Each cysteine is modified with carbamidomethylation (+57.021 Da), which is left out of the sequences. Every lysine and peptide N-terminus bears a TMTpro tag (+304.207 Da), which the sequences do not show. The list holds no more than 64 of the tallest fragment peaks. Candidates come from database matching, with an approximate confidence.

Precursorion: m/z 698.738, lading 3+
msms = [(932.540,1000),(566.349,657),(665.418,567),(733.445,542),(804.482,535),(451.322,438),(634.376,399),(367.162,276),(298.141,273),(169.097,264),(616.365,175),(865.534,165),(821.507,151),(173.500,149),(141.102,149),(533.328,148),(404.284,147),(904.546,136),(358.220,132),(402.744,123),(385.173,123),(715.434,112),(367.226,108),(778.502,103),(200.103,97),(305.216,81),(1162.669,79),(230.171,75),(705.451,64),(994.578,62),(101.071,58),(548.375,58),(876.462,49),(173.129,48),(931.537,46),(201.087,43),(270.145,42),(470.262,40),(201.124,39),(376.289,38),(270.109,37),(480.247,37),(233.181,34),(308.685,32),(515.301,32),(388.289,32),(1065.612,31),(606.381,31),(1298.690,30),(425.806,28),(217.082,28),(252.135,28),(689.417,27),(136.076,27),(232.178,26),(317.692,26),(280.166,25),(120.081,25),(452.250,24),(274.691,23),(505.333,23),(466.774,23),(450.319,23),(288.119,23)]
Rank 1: VETVAQPAESLVDK
Certainty: 99%
Alternative assignments: nothing close
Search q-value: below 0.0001 | Residues whose order the peaks leave open: none
Peaks accounted for: 101.071 immonium Q, 141.102 internal PA-28, 169.097 internal PA, 173.129 internal TV-28, 200.103 internal AQ, 201.087 internal AE, 201.124 internal TV, 217.082 internal ES, 270.109 internal AES-18, 288.119 internal AES, 298.141 internal PAE, 305.216 whole tag, 376.289 a1, 385.173 internal PAES, 404.284 b1, 451.322 y1, 505.333 a2, 533.328 b2, 566.349 y2, 606.381 a3, 616.365 b3-18, 634.376 b3, 665.418 y3, 705.451 a4, 715.434 b4-18, 733.445 b4, 778.502 y4, 804.482 b5, 865.534 y5, 904.546 a6, 932.540 b6, 994.578 y6, 1065.612 y7, 1162.669 y8, 1298.690 b10-18

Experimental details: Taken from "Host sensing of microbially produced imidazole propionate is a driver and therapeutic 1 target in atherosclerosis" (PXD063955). Sample from Mus musculus. The study tests whether the microbial metabolite imidazole propionate (ImP) drives atherosclerosis through the imidazoline-1 receptor in myeloid cells. Mouse bone marrow-derived macrophages and embryonic fibroblasts were treated in vitro with or without ImP (10 µM), with or without the receptor antagonist AGN192403, for 3 h, then analysed by proteomics and phosphoproteomics. Proteolytic enzyme: trypsin. Instrument: Orbitrap Fusion (fragmentation by HCD).